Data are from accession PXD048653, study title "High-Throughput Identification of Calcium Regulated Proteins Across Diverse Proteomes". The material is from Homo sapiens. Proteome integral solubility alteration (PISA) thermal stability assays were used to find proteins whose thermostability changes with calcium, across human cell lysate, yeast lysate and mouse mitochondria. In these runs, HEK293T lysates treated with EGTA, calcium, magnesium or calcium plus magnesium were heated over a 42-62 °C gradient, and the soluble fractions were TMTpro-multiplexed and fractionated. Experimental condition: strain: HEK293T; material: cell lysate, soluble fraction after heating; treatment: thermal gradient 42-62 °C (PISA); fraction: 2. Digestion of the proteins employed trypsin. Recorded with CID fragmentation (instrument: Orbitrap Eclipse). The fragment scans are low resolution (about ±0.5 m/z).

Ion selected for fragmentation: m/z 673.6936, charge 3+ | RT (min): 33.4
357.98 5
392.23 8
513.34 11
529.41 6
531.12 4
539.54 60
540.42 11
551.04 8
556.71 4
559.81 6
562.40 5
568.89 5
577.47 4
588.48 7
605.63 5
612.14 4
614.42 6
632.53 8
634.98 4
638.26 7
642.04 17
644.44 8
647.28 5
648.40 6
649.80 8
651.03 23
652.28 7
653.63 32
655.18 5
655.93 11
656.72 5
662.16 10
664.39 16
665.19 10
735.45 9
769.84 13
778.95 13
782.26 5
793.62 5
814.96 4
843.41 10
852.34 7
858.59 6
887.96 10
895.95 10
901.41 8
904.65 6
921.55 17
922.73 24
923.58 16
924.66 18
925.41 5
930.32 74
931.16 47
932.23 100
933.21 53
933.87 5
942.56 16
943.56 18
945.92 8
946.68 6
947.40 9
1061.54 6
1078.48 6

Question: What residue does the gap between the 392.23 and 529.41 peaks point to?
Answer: A difference of 137.18 is observed; it matches histidine (H), residue mass 137.06.

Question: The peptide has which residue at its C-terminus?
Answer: It is arginine (R).

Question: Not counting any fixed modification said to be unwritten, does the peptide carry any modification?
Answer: Yes. On the peptide: a TMTpro tag on the N-terminus.

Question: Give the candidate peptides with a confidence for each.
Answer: [TMTpro]-SHQGLDRQELSFAAR
Estimated probability: 99%

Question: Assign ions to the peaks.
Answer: y9++ (539.54), y11++ (653.63), b6-H2O+ (924.66), y8+ (921.55), b6+ (942.56), y6+ (664.39), b13++ (887.96), b1+ (392.23), b2+ (529.41), y7+ (793.62)